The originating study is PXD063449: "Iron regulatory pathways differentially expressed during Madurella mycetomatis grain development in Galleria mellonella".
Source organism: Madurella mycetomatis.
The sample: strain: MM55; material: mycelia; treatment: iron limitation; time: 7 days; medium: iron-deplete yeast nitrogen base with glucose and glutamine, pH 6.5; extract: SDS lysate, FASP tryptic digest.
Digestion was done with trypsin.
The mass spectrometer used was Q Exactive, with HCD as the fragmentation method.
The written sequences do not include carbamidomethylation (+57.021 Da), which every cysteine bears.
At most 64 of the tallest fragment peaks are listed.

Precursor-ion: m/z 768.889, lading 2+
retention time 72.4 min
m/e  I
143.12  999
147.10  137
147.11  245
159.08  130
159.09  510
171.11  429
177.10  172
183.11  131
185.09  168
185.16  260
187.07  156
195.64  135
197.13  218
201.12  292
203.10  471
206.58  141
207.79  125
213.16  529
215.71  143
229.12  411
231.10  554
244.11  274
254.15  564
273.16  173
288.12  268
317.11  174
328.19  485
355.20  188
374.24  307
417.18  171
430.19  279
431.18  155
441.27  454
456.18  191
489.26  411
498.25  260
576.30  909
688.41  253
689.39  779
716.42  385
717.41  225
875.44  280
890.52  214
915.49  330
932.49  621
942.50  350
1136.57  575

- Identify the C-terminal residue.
  Lysine, K.

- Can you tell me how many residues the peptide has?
  14 residues.

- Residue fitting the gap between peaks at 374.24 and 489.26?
  The interval measures 115.02 and matches aspartate (D), residue mass 115.03.

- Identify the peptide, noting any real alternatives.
  GLTEGFGWLSDNIK [0.99]

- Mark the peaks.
  147.11: y_1 | 374.24: y_3 | 489.26: y_4 | 576.30: y_5 | 689.39: y_6 | 875.44: y_7 | 932.49: y_8 | 1136.57: y_10 | 171.11: b_2 | 254.15: b_3-H2O | 143.12: a_2 | 159.08: int(EG-CO) | 183.11: int(LS-H2O) | 187.07: int(EG) | 201.12: int(LS) | 203.10: int(TE-CO) | 231.10: int(TE) | 244.11: int(GW) | 288.12: int(TEG) | 317.11: int(SDN) | 430.19: int(LSDN) | 159.09: Imm-W

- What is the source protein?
  ADP-ribosylation factor 6 (MMYC01_207415, A0A175VXQ4), residues 167 to 180.

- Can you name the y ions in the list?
  y1, y3, y4, y5, y6, y7, y8 and y10.

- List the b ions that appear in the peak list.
  b2.